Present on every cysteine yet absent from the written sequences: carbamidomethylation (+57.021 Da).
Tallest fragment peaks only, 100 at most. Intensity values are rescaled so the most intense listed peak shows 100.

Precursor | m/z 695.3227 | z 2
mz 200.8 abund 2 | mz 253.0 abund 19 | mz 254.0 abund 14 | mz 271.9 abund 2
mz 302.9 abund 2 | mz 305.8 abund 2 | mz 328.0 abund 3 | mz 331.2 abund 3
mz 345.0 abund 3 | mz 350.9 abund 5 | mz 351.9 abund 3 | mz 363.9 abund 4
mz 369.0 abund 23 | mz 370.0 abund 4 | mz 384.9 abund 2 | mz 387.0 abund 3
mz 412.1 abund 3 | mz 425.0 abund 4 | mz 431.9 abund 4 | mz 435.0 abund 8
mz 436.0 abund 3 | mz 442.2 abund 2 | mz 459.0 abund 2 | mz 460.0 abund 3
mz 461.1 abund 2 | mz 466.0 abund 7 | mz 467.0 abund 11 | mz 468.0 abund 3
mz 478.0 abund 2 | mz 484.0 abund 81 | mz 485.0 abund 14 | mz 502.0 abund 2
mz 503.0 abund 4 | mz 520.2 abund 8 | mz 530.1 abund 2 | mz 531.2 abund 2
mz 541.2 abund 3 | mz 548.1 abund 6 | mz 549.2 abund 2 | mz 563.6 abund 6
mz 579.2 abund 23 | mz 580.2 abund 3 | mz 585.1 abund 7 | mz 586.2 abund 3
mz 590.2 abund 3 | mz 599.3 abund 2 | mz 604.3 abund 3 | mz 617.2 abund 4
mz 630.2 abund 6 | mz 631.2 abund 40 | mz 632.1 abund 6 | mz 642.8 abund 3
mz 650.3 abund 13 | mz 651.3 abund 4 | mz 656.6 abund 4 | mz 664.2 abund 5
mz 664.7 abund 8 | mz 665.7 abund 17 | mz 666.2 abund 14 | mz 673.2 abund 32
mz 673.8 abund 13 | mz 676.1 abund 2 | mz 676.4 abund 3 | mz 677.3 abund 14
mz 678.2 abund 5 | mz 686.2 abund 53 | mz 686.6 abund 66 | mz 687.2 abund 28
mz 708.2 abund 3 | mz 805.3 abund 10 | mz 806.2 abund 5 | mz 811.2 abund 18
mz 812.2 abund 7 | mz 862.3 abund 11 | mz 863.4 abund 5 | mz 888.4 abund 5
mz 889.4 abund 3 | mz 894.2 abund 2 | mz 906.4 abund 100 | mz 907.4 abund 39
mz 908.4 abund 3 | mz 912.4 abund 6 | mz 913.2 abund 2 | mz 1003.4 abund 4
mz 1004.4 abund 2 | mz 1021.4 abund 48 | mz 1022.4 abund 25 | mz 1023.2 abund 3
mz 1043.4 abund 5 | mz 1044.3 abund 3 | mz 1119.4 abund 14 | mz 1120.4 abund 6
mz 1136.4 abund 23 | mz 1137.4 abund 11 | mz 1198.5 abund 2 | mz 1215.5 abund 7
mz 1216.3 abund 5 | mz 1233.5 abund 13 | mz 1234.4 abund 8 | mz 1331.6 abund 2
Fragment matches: 906.4 (y8), 484.0 (b4), 686.6 (precursor-H2O²⁺), 1021.4 (y9), 907.4 (y8+i), 1022.4 (y9+i), 1136.4 (y10), 369.0 (b3), 579.2 (y5), 811.2 (b7), 1119.4 (y10-NH3), 485.0 (b4+i), 1233.5 (y11), 1137.4 (y10+i), 467.0 (b4-NH3), 805.3 (y7), 1234.4 (y11+i), 585.1 (b5), 466.0 (b4-H2O), 812.2 (b7+i), 1120.4 (y10-NH3+i), 912.4 (b8), 664.2 (b6-H2O), 806.2 (y7+i), 1043.4 (b9), 370.0 (b3+i), 1003.4 (y9-H2O), 617.2 (y11²⁺), 468.0 (b4-NH3+i), 580.2 (y5+i), 586.2 (b5+i), 1044.3 (b9+i), 460.0 (y4-H2O), 708.2 (y6), 1198.5 (b11-NH3), 894.2 (b8-H2O), 478.0 (y4), 913.2 (b8+i)
Best match: RPDDTPETMTAR
Conf.: secure
Formula: C55H92N18O22S | Calculated monoisotopic mass: 1388.6354 Da | Mass error: -3.3 ppm | Bond coverage: 9 of 11 | Observed mass: 1388.631 Da

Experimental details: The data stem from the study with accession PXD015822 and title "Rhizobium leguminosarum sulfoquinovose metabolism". The analysed material came from Rhizobium cf. leguminosarum. Sample conditions: material: whole cell lysate; treatment: sulfoquinovose. Enzyme: trypsin. Precursors were fragmented using CID; instrument: LTQ Orbitrap Elite. Fragment masses are of low resolution, good to about 0.5 m/z.